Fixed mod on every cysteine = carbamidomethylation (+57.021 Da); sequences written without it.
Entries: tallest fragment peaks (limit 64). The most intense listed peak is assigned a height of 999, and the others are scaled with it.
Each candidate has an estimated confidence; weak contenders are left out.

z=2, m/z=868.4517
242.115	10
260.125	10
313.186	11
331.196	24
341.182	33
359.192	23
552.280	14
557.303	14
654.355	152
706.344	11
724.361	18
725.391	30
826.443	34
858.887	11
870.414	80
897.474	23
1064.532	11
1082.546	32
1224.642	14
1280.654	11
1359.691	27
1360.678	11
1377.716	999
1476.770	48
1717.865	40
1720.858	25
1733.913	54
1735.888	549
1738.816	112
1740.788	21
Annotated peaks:
* 242.115 = b3-H2O
* 260.125 = b3
* 331.196 = a4
* 341.182 = b4-H2O
* 359.192 = b4
* 552.280 = int(PGPTQA)
* 557.303 = y5
* 654.355 = y6
* 725.391 = y7
* 826.443 = y8
* 897.474 = y9
* 1064.532 = b12-H2O
* 1082.546 = b12
* 1280.654 = y13
* 1359.691 = y14-H2O
* 1360.678 = y14-NH3
* 1377.716 = y14
* 1476.770 = y15
* 1735.888 = precursor
Top hit: ATSVPGPTQATAPPEVGR
Confidence in the match: 0.90
Modified residues: none; Molecular formula: C74H122N22O26; Precursor error: -0.7 ppm; Species: Mus musculus

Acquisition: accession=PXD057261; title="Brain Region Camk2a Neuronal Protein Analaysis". Source organism: Mus musculus. The sample: extract: BONCAT-labelled protein enrichment (DBCO beads). Enzyme: trypsin. Instrument: timsTOF Pro.